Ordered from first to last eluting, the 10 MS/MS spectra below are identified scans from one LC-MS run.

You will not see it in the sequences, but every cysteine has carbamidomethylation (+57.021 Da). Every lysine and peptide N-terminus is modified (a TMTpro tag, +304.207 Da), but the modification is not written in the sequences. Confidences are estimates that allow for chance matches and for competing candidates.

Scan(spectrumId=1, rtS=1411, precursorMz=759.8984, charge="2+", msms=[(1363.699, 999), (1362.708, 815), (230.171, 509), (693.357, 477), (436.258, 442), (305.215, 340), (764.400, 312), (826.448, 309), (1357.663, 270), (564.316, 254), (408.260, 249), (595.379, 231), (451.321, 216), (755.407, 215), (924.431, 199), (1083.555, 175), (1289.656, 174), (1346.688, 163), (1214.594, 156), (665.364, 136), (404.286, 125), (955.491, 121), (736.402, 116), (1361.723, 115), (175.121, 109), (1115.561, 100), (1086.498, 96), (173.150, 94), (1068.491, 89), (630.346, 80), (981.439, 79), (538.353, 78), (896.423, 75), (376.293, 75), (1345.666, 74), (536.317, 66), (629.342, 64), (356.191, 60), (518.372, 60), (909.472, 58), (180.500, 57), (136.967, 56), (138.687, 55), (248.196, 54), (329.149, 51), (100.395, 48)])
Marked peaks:
ion	m/z
y1+ +K	451.321
y2+ +S	538.353
y3+ +G	595.379
y4+ +C	755.407
y5+ +A	826.448
y6+ +E	955.491
y7+ +Q	1083.555
b1+ +M	436.258
b2+ +Q	564.316
b3+ +E	693.357
b4+ +A	764.400
b5+ +C	924.431
b6+ +G	981.439
b7+ +S	1068.491
a1+	408.260
a2+	536.317
a3+	665.364
a4+	736.402
int QEA	329.149
cleaved tag	305.215
Interpretation: MQEACGSK
Chance of being right: 0.99
Runners-up: none close
Molecular formula: C50[13C]14H109N13[15N]4O20S2 | Neutral mass: 1517.782 Da

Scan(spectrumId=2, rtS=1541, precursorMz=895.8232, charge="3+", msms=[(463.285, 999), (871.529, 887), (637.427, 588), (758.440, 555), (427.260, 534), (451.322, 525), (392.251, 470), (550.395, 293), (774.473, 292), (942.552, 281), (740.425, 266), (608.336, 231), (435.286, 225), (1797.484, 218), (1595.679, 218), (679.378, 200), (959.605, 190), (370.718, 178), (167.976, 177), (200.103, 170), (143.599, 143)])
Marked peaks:
ion	m/z
y1+ +K	451.322
y2+ +V	550.395
y3+ +S	637.427
y4+ +H	774.473
b1+ +S	392.251
b2+ +A	463.285
b5+ +PPT	758.440
b6+ +L	871.529
b7+ +A	942.552
y5-H2O++	427.260
b5-H2O+	740.425
a2+	435.286
int AQ	200.103
Interpretation: SAPPTLAQAQGSQGESPHSVK
Chance of being right: 0.90
Runners-up: none close
Molecular formula: C103[13C]14H191N29[15N]4O38 | Neutral mass: 2684.448 Da

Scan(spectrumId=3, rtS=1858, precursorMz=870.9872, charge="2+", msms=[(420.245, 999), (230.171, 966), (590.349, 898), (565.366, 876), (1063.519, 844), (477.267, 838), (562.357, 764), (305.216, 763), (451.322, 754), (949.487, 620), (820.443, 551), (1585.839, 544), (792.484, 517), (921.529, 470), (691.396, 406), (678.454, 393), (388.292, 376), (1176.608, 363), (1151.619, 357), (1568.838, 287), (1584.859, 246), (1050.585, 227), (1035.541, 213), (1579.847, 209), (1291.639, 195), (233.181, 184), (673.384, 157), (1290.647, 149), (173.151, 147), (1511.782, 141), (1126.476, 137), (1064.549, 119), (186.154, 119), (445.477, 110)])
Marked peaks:
ion	m/z
y1+ +K	451.322
y2+ +N	565.366
y3+ +I	678.454
y4+ +N	792.484
b1+ +D	420.245
b6+	949.487
b7+ +N	1063.519
b8+ +I	1176.608
b9+ +N	1290.647
cleaved tag	305.216
Interpretation: DVVDESNINK
Chance of being right: 0.95
Runners-up: none close
Molecular formula: C62[13C]14H127N15[15N]4O26 | Neutral mass: 1739.960 Da

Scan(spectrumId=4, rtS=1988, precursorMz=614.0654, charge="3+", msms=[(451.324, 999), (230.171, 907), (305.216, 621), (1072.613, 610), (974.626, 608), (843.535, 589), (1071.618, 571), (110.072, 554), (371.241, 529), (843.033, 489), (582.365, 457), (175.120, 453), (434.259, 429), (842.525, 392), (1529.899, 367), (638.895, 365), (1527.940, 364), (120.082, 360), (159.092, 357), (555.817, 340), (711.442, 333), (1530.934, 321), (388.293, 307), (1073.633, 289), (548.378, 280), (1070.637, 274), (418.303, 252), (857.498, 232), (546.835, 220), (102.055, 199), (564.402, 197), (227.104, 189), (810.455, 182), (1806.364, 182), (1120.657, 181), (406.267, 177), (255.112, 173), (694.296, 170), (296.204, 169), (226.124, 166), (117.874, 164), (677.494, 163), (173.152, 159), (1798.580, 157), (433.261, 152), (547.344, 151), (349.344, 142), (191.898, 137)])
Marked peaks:
ion	m/z
y1+ +K	451.324
y2+ +L	564.402
y3+ +L	677.494
y6+ +PEA	974.626
b1+ +E	434.259
b4++ +KPE	546.835
b6++ +AL	638.895
a1+	406.267
Imm-E	102.055
cleaved tag	305.216
Interpretation: EKPEALLK
Chance of being right: 0.99
Runners-up: none close
Molecular formula: C66[13C]21H149N13[15N]6O22 | Neutral mass: 1839.174 Da

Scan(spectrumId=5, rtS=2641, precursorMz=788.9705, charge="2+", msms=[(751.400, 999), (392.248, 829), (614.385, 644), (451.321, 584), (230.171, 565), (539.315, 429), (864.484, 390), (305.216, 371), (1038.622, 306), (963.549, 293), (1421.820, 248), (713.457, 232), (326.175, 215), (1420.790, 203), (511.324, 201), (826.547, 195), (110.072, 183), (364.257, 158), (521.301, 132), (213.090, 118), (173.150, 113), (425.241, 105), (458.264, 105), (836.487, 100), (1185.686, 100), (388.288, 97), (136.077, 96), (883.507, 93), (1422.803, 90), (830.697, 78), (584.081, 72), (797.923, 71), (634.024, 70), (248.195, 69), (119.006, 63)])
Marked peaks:
ion	m/z
y1+ +K	451.321
y2+ +Y	614.385
y3+ +V	713.457
y4+ +I	826.547
y6+ +PD	1038.622
y7+ +F	1185.686
b1+ +S	392.248
b2+ +F	539.315
b4+ +PD	751.400
b5+ +I	864.484
b6+ +V	963.549
b2-H2O+	521.301
a1+	364.257
a2+	511.324
a5+	836.487
int PD	213.090
int PDI	326.175
int PDIV	425.241
Imm-Y	136.077
cleaved tag	305.216
Interpretation: SFPDIVYK
Chance of being right: 0.99
Runners-up: none close
Molecular formula: C63[13C]14H119N11[15N]4O19 | Neutral mass: 1575.926 Da

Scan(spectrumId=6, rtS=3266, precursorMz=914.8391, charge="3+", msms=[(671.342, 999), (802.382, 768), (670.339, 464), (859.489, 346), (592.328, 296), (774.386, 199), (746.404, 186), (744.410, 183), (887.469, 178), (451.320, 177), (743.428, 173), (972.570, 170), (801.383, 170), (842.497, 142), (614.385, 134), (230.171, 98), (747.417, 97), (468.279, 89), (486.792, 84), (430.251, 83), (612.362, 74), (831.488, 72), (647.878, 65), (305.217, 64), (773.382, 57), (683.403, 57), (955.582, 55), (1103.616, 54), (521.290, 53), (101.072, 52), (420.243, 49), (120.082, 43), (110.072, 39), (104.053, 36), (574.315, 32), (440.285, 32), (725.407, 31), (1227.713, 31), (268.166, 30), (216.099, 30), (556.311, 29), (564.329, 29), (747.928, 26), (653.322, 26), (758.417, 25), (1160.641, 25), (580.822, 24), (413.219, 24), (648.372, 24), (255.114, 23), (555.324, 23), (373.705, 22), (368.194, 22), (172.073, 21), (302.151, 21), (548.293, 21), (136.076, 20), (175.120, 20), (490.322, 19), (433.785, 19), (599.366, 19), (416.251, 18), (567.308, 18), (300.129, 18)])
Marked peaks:
ion	m/z
y1+ +K	451.320
y2+ +Y	614.385
y3+ +E	743.428
y4+ +V	842.497
y5+ +L	955.582
b1+ +D	420.243
b2+ +T	521.290
b3+ +A	592.328
b5+ +PG	746.404
b6+ +L	859.489
b7+ +I	972.570
b8+ +M	1103.616
b9+ +G	1160.641
y11-H2O++	747.417
b3-H2O+	574.315
a3+	564.329
a6+	831.488
int PGL	268.166
int GAGN	300.129
Imm-Q	101.072
Imm-M	104.053
Imm-Y	136.076
cleaved tag	305.217
Interpretation: DTAPGLIMGAGNLGSQLVEYK
Chance of being right: 0.99
Runners-up: none close
Molecular formula: C109[13C]14H202N26[15N]4O37S | Neutral mass: 2741.495 Da

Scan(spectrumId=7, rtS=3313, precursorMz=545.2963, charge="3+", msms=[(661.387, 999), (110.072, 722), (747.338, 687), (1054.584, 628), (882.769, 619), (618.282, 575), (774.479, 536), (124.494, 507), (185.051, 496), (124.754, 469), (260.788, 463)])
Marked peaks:
ion	m/z
y6+	618.282
y7+ +E	747.338
b4+	661.387
b5+ +L	774.479
Interpretation: DLGALIEAAEGDR
Chance of being right: 0.90
Runners-up: none close
Molecular formula: C63[13C]7H117N17[15N]2O25 | Neutral mass: 1632.867 Da

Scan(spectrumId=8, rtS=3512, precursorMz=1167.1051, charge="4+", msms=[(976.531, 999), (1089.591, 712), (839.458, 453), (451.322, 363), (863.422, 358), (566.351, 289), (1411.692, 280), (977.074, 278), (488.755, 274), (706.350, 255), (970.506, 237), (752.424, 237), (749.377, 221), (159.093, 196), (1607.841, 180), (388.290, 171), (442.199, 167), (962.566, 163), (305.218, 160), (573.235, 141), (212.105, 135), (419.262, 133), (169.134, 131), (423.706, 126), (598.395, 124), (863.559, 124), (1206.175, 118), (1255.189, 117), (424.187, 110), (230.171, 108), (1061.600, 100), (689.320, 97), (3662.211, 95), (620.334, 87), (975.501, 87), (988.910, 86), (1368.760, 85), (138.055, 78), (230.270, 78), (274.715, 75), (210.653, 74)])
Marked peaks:
ion	m/z
y1+ +K	451.322
y2+ +D	566.351
y3+ +W	752.424
y4+ +S	839.458
y5+ +M	970.506
y9+	1411.692
y9++	706.350
b1+ +N	419.262
b3+ +SN	620.334
b4+ +E	749.377
b5+ +N	863.422
b7+ +LL	1089.591
b17++	1255.189
a7+	1061.600
int PN	212.105
int PNTE	442.199
int PNTEM	573.235
Imm-W	159.093
cleaved tag	305.218
Interpretation: NSNENLLPGYLKPETMVMMWTPVPNTEMSWDK
Chance of being right: 0.90
Runners-up: none close
Molecular formula: C190[13C]21H329N43[15N]6O60S4 | Neutral mass: 4664.391 Da

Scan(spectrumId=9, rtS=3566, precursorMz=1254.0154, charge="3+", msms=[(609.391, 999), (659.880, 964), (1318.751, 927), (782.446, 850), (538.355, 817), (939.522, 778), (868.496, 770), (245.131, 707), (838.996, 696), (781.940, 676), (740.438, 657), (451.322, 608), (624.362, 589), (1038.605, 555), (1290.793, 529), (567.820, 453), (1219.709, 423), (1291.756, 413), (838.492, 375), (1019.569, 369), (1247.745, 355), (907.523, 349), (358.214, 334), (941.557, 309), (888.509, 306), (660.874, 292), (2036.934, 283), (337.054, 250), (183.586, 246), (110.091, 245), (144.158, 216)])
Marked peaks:
ion	m/z
y1+ +K	451.322
y2+ +S	538.355
y3+ +A	609.391
y4+ +M	740.438
y6+ +GA	868.496
y7+ +A	939.522
y8+ +V	1038.605
b8++	567.820
b9++ +L	624.362
b10+ +A	1318.751
b10++	659.880
b12++ +PF	781.940
b13++ +I	838.492
int PF	245.131
int PFI	358.214
b12++ isotope	782.446
b13++ isotope	838.996
Interpretation: RVSMELGGLAPFIVFDSANVDQAVAGAMASK
Chance of being right: 0.90
Runners-up: none close
Molecular formula: C154[13C]14H273N39[15N]4O49S2 | Neutral mass: 3759.024 Da

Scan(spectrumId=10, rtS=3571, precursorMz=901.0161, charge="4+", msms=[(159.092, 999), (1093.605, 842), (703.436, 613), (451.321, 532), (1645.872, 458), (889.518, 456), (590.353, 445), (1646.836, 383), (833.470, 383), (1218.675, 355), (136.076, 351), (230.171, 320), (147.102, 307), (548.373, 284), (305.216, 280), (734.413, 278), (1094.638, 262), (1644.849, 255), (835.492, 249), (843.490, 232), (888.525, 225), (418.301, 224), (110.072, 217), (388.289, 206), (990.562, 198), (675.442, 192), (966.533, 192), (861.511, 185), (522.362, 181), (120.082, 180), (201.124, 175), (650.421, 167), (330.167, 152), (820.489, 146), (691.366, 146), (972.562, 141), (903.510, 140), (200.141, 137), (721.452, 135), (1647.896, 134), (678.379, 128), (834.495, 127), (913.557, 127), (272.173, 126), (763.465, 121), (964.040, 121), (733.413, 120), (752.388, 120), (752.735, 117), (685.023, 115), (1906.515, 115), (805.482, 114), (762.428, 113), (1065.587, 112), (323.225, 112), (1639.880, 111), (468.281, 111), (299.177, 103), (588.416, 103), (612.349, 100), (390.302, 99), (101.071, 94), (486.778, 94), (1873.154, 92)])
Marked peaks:
ion	m/z
y2+ +PR	272.173
y12++	763.465
y13++ +N	820.489
y15++ +TW	964.040
y20+++	833.470
b1+ +L	418.301
b3+ +GD	590.353
b4+ +L	703.436
b5+ +W	889.518
b6+ +T	990.562
b8+ +LD	1218.675
b6-H2O+	972.562
a1+	390.302
a4+	675.442
int TLD	330.167
Imm-W	159.092
cleaved tag	305.216
Interpretation: LGDLWTLDIETLTWNKPSLSGVAPLPR
Chance of being right: 0.90
Runners-up: none close
Molecular formula: C154[13C]14H268N36[15N]4O46 | Neutral mass: 3600.035 Da

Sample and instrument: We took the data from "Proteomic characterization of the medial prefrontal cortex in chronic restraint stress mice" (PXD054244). The origin of the sample is Mus musculus. The peptides result from digestion with trypsin. For these measurements the instrument was Orbitrap Fusion Lumos.